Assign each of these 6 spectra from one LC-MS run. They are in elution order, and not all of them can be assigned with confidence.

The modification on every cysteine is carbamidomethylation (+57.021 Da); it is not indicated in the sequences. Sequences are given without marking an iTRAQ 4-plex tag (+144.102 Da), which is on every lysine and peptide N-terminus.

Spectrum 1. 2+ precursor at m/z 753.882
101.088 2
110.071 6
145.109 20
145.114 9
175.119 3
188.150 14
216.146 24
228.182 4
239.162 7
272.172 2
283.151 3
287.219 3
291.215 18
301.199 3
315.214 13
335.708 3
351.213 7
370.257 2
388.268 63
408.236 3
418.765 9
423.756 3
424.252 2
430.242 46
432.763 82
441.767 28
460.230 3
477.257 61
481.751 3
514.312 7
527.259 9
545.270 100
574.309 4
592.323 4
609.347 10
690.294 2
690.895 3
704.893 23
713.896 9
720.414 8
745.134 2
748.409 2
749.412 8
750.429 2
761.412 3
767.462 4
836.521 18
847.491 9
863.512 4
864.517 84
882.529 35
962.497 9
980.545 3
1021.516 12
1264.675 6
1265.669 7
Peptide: no reliable match
Neutral mass: 1505.749 Da

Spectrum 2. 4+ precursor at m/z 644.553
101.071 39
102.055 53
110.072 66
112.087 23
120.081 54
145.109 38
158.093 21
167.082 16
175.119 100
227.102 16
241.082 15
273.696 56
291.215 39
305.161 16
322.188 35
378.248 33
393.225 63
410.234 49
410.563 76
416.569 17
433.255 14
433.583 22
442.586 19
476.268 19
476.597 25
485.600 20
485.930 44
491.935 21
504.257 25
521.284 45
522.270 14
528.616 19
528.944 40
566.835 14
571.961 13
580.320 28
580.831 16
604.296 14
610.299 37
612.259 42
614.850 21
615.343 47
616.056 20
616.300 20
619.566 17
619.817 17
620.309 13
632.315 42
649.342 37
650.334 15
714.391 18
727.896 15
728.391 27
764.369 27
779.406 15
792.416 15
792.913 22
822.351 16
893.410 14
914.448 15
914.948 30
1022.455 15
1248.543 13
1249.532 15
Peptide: ERQES(ph)LKSPEEEDQQAFR as its M+1 isotope
Posterior probability: 0.90
Mods: phosphorylation on S5 | Molecular formula: C99[13C]6H169N30[15N]2O41P | Neutral mass: 2574.183 Da (M+1 peak)
What each peak is:
101.071 39 immonium Q
102.055 53 immonium E
110.072 66 unassigned
112.087 23 immonium R-17
120.081 54 immonium F
145.109 38 whole tag
158.093 21 y(1)-17
167.082 16 unassigned
175.119 100 y(1)
227.102 16 unassigned
241.082 15 unassigned
273.696 56 unassigned
291.215 39 unassigned
305.161 16 y(2)-17
322.188 35 y(2)
378.248 33 unassigned
393.225 63 y(3)
410.234 49 unassigned
410.563 76 unassigned
416.569 17 unassigned
433.255 14 unassigned
433.583 22 unassigned
442.586 19 unassigned
476.268 19 unassigned
476.597 25 unassigned
485.600 20 unassigned
485.930 44 unassigned
491.935 21 unassigned
504.257 25 y(4)-17
521.284 45 y(4)
522.270 14 unassigned
528.616 19 unassigned
528.944 40 unassigned
566.835 14 unassigned
571.961 13 unassigned
580.320 28 unassigned
580.831 16 unassigned
604.296 14 unassigned
610.299 37 unassigned
612.259 42 unassigned
614.850 21 b(8)-98(2+)
615.343 47 unassigned
616.056 20 unassigned
616.300 20 unassigned
619.566 17 unassigned
619.817 17 prec-98(4+)
620.309 13 unassigned
632.315 42 y(5)-17
649.342 37 y(5)
650.334 15 unassigned
714.391 18 unassigned
727.896 15 b(10)-98(2+)
728.391 27 b(10)-98(2+)+i
764.369 27 y(6)
779.406 15 unassigned
792.416 15 b(11)-98(2+)
792.913 22 b(11)-98(2+)+i
822.351 16 unassigned
893.410 14 y(7)
914.448 15 b(13)-98(2+)
914.948 30 b(13)-98(2+)+i
1022.455 15 y(8)
1248.543 13 y(10)
1249.532 15 unassigned

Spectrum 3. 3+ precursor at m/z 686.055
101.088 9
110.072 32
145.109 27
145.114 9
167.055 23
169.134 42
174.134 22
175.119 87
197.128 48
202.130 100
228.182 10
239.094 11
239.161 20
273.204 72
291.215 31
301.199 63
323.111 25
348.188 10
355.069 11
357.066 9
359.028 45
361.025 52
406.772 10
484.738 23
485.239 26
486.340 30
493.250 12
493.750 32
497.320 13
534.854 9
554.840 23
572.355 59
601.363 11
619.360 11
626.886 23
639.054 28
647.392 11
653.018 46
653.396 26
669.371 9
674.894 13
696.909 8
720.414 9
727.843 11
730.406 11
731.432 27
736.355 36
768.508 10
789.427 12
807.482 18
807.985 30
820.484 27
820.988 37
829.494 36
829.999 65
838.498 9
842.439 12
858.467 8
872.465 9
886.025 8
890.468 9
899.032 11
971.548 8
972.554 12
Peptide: GVPVISVKTS(ph)GSKER
Posterior probability: 0.45
Other contenders: GVPVISVKTSGS(ph)KER [0.15]; GVPVIS(ph)VKTSGSKER [0.15]; GVPVISVKT(ph)SGSKER [0.05]
Too few site-determining ions to place the modification firmly.
Neutral mass: 2055.143 Da
What each peak is for the leading candidate:
101.088 9 unassigned
110.072 32 unassigned
145.109 27 whole tag
145.114 9 unassigned
167.055 23 unassigned
169.134 42 unassigned
174.134 22 a(1)
175.119 87 y(1)
197.128 48 unassigned
202.130 100 b(1)
228.182 10 unassigned
239.094 11 unassigned
239.161 20 unassigned
273.204 72 a(2)
291.215 31 unassigned
301.199 63 b(2)
323.111 25 unassigned
348.188 10 unassigned
355.069 11 unassigned
357.066 9 unassigned
359.028 45 unassigned
361.025 52 unassigned
406.772 10 unassigned
484.738 23 unassigned
485.239 26 unassigned
486.340 30 unassigned
493.250 12 unassigned
493.750 32 unassigned
497.320 13 b(4)
534.854 9 b(8)(2+)
554.840 23 unassigned
572.355 59 unassigned
601.363 11 unassigned
619.360 11 unassigned
626.886 23 unassigned
639.054 28 unassigned
647.392 11 unassigned
653.018 46 unassigned
653.396 26 prec-98(3+)
669.371 9 unassigned
674.894 13 y(10)-98(2+)
696.909 8 unassigned
720.414 9 y(5)
727.843 11 unassigned
730.406 11 unassigned
731.432 27 y(11)-98(2+)
736.355 36 unassigned
768.508 10 internal-PVISVK
789.427 12 y(6)-98
807.482 18 unassigned
807.985 30 unassigned
820.484 27 unassigned
820.988 37 unassigned
829.494 36 y(13)-98(2+)
829.999 65 y(13)-98(2+)+i
838.498 9 unassigned
842.439 12 unassigned
858.467 8 unassigned
872.465 9 unassigned
886.025 8 unassigned
890.468 9 unassigned
899.032 11 unassigned
971.548 8 unassigned
972.554 12 unassigned

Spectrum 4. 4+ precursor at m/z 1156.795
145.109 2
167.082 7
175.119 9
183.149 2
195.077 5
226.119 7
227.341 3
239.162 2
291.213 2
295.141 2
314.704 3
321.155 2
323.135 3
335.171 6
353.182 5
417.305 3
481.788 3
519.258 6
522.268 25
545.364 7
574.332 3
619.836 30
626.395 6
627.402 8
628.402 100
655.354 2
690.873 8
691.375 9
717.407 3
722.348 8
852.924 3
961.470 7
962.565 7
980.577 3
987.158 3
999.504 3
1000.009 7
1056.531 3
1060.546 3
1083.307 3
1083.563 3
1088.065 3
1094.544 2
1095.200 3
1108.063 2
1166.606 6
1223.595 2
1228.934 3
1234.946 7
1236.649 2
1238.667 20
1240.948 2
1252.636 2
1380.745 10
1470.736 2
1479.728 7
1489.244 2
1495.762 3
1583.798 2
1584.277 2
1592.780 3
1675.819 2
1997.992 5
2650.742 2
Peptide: unidentified
Neutral mass: 4623.151 Da

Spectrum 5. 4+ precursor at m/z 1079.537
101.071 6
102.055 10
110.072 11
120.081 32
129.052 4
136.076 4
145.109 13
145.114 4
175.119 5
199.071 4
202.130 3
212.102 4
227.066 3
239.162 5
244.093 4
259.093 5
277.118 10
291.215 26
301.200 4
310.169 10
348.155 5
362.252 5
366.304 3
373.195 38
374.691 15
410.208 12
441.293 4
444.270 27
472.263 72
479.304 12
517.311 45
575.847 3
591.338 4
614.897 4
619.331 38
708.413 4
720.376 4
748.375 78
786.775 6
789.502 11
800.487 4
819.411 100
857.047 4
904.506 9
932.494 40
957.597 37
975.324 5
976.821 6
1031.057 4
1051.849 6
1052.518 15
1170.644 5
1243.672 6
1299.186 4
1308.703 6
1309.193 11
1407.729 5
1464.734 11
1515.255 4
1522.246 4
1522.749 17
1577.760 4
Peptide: no confident match
Neutral mass: 4314.119 Da

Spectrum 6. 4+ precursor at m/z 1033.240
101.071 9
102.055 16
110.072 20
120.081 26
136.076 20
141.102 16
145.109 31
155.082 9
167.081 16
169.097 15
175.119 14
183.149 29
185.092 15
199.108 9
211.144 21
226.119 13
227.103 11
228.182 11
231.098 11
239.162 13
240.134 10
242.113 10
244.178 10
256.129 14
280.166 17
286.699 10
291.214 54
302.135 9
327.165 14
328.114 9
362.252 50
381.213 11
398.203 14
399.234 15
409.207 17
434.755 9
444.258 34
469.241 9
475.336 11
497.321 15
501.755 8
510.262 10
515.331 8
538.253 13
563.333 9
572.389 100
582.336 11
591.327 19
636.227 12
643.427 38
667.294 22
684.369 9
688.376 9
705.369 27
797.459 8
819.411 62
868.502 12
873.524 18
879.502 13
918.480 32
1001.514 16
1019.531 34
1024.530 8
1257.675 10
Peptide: unassigned
Neutral mass: 4128.931 Da

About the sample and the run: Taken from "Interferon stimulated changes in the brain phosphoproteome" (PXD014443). Sampled organism(s): Mus musculus. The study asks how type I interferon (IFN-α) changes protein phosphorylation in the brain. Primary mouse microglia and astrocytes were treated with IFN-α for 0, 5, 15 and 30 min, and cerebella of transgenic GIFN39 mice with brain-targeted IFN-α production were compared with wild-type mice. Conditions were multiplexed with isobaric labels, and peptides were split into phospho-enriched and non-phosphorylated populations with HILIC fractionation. The sample was digested using trypsin. The mass spectrometer used for acquisition was Q Exactive.